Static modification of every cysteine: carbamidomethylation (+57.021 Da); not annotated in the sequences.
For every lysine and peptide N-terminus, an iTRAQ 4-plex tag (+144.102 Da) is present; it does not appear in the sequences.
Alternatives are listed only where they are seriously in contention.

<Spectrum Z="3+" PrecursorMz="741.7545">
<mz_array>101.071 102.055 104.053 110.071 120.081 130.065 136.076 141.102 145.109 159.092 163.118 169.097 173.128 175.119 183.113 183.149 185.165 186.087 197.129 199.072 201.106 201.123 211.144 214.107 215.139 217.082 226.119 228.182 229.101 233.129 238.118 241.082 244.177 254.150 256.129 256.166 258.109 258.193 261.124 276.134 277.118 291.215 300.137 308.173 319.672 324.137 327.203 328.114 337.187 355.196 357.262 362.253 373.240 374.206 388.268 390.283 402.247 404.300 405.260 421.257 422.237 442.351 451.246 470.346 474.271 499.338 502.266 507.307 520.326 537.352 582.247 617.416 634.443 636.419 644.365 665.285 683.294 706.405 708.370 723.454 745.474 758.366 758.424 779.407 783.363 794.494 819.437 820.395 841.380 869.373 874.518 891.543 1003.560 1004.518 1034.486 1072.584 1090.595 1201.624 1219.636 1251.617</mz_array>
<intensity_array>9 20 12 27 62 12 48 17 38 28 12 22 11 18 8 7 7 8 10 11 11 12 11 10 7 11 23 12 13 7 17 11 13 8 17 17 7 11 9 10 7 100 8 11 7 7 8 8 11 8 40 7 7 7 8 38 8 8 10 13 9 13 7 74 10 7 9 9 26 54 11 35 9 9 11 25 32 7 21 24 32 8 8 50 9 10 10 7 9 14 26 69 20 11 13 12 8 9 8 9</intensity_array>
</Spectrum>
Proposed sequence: VLIFQEESEIPASVFVK
Est. probability: 99%
PTMs: only the fixed ones | Calculated monoisotopic mass: 2222.2442 Da | Mass error: -1.1 ppm | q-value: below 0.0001 | Precursor neutral mass: 2222.242 Da | Residues the ladder does not order: none
Annotation: 101.07 (imm Q), 102.06 (imm E), 120.08 (imm F), 141.10 (int. PA-CO), 145.11 (intact tag), 169.10 (int. PA), 183.15 (int. IP-CO), 199.07 (int. ES-H2O), 211.14 (int. IP), 217.08 (int. ES), 238.12 (int. PAS-H2O), 244.18 (b1), 256.13 (int. PAS), 258.11 (int. QE), 276.13 (int. FQ), 291.22 (y1), 355.20 (int. PASV), 357.26 (b2), 390.28 (y2), 442.35 (a3), 470.35 (b3), 502.27 (int. PASVF), 520.33 (y3-NH3), 537.35 (y3), 617.42 (b4), 636.42 (y4), 723.45 (y5), 745.47 (b5), 794.49 (y6), 874.52 (b6), 891.54 (y7), 1003.56 (b7), 1072.58 (b8-H2O), 1090.60 (b8), 1201.62 (b9-H2O), 1219.64 (b9)

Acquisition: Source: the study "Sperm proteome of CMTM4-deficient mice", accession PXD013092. Species of origin: Mus musculus. Conditions of this sample: material: sperm; itraq mix: Cmtm4 knockout and wild type. Proteolysis: trypsin. Spectra were acquired on Q Exactive.